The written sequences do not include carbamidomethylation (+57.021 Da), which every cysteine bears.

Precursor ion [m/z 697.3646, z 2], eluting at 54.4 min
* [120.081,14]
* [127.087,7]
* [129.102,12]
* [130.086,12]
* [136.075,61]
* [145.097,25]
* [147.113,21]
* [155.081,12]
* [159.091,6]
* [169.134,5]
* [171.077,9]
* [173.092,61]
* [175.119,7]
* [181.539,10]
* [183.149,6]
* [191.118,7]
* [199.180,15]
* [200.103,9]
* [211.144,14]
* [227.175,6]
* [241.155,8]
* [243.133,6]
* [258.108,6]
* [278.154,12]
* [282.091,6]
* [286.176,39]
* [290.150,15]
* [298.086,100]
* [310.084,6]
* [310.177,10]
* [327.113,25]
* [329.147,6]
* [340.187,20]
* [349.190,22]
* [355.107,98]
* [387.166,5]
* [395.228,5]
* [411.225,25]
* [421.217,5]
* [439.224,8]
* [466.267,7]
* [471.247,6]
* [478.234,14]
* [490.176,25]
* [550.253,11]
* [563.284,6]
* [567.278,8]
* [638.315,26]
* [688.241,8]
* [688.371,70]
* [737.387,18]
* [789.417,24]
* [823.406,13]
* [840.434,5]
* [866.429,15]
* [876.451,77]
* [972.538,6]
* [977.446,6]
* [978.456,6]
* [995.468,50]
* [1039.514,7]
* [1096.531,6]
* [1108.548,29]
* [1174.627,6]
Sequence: TALIEEVAQEYK (0.99)
PTMs: none
Monoisotopic mass: 1392.7137 Da
Error: +0.7 ppm
Cleavages seen: 10 of 11
Measured neutral mass: 1392.715 Da
Residues the ladder does not order: T1-A2
Assigned peaks:
129.102: y1-H2O
130.086: y1-NH3
136.075: Y immonium
145.097: a2
147.113: y1
155.081: b2-H2O
173.092: b2
199.180: int LI-CO
200.103: int AQ
227.175: int LI
243.133: int IE
258.108: int QE
286.176: b3
310.177: y2
329.147: int AQE
439.224: y3
471.247: int IEEV
550.253: y4-NH3
567.278: y4
638.315: y5
737.387: y6
866.429: y7
977.446: y8-H2O
978.456: y8-H2O iso1
995.468: y8
1108.548: y9

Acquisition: The sample is from Mus musculus. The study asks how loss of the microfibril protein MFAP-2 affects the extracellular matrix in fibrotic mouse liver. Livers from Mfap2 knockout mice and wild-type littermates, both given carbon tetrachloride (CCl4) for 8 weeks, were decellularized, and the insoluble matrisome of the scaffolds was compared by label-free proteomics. Sample details: material: liver extracellular matrix scaffold; genotype: wild type (Mfap2+/+ littermate); treatment: carbon tetrachloride (CCl4) injection; time: 8 weeks of CCl4; extract: decellularized insoluble matrix, in-solution digest. Proteolysis: trypsin. Acquisition: HCD on LTQ Orbitrap Elite.